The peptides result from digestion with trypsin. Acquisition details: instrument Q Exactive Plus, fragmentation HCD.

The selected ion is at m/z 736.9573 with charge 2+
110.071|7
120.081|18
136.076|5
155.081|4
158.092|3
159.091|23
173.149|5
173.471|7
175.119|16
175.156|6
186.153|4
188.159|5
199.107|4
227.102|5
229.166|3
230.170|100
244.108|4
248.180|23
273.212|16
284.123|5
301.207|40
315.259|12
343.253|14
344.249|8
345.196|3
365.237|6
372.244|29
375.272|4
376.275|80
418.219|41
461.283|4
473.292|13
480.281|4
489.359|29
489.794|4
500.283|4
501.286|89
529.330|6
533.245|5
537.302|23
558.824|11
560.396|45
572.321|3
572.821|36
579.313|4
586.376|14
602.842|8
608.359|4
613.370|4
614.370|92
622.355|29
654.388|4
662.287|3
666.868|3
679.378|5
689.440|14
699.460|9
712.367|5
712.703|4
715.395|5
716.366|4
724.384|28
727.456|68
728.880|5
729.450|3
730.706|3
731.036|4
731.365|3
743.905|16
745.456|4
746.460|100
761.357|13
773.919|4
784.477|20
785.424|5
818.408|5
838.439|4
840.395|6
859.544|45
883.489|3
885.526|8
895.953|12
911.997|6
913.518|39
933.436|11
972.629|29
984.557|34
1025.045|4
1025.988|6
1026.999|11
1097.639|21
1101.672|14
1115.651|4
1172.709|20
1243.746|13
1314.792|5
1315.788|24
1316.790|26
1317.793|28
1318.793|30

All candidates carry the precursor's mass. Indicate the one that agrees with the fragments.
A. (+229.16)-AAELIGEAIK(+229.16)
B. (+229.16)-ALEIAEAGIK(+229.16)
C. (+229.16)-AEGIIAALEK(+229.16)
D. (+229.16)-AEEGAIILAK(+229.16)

Candidate A, (+229.16)-AAELIGEAIK(+229.16).

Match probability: 99%
Peak labels:
230.170: whole tag
746.460: y(5)+
614.370: b(4)+
501.286: b(3)+
376.275: y(1)+
727.456: b(5)+
560.396: y(3)+
859.544: y(6)+
301.207: b(1)+
913.518: b(7)+
984.557: b(8)+
489.359: y(2)+
372.244: b(2)+
972.629: y(7)+
1097.639: b(9)+
784.477: b(6)+
1172.709: y(9)+
273.212: a(1)+
689.440: y(4)+
586.376: a(4)+
1101.672: y(8)+
473.292: a(3)+
699.460: a(5)+
344.249: a(2)+
885.526: a(7)+